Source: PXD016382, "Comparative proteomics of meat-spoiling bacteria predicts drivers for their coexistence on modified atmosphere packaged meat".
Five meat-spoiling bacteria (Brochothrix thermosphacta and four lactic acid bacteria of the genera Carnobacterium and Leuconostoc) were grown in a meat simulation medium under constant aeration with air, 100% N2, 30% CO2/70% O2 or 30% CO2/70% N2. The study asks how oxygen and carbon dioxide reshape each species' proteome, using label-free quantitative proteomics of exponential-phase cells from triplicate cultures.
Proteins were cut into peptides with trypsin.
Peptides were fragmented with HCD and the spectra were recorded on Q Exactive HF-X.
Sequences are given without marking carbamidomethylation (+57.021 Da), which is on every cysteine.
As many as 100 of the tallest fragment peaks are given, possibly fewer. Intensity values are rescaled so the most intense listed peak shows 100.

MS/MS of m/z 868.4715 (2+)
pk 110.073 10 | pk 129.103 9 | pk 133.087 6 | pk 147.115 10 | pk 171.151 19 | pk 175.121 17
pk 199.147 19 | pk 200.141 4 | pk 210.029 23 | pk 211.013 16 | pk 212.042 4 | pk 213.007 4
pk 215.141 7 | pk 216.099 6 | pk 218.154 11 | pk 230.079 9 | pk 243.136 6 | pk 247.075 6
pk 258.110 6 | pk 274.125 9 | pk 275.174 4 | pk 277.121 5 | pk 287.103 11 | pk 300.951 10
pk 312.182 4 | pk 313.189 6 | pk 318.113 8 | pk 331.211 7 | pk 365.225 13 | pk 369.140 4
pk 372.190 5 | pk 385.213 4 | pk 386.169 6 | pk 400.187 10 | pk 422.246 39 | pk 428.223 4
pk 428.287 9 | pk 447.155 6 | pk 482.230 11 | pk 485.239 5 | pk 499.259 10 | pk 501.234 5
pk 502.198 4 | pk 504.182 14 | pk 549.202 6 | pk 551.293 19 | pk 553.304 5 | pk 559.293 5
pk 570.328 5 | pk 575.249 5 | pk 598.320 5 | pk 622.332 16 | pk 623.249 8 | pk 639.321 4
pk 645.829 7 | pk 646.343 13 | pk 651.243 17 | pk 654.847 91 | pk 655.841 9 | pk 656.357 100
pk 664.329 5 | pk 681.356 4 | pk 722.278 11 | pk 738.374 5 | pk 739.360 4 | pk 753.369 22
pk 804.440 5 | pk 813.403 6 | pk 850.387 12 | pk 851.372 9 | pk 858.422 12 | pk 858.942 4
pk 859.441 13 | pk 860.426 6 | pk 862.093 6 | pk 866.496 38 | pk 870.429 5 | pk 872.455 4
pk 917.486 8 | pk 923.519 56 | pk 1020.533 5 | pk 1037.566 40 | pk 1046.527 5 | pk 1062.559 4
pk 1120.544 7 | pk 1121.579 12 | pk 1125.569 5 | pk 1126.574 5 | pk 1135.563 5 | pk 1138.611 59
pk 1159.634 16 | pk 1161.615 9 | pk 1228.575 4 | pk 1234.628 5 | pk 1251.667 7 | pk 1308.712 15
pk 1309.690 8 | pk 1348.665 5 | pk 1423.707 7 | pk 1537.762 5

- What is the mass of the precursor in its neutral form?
  1734.928 Da [(m/z − 1.00728) × 2].

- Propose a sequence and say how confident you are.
  VVNDGLTNGPLPNNGVR
Reliability: 99%

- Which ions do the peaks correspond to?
  * 171.15 = a2
* 175.12 = y1
* 199.15 = b2
* 215.14 = int(LT)
* 216.10 = int(TN)
* 230.08 = int(ND)
* 287.10 = int(NDG)
* 313.19 = b3
* 331.21 = y3
* 386.17 = int(VNDG)
* 400.19 = int(NDGL)
* 428.22 = y4-NH3
* 485.24 = b5
* 559.29 = y5
* 570.33 = a6
* 598.32 = b6
* 639.32 = y6-NH3
* 646.34 = y13-NH3²⁺
* 654.85 = y13²⁺
* 656.36 = y6
* 681.36 = b7-H2O
* 813.40 = b8
* 859.44 = prec-H2O²⁺
* 866.50 = y8
* 870.43 = b9
* 923.52 = y9
* 1020.53 = y10-NH3
* 1037.57 = y10
* 1062.56 = b11-H2O
* 1121.58 = y11-NH3
* 1138.61 = y11
* 1159.63 = b12-H2O
* 1251.67 = y12
* 1308.71 = y13
* 1423.71 = y14
* 1537.76 = y15

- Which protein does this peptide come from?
  N-acetylmuramoyl-L-alanine amidase (CKN69_09625, A0A7Z8G456, Carnobacterium divergens), residues 369 to 385.

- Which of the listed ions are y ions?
  y1, y3, y5, y6, y8, y9, y10, y11, y12, y13, y14 and y15.

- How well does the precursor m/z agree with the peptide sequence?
  +15.6 ppm, based on a calculated m/z of 868.4579.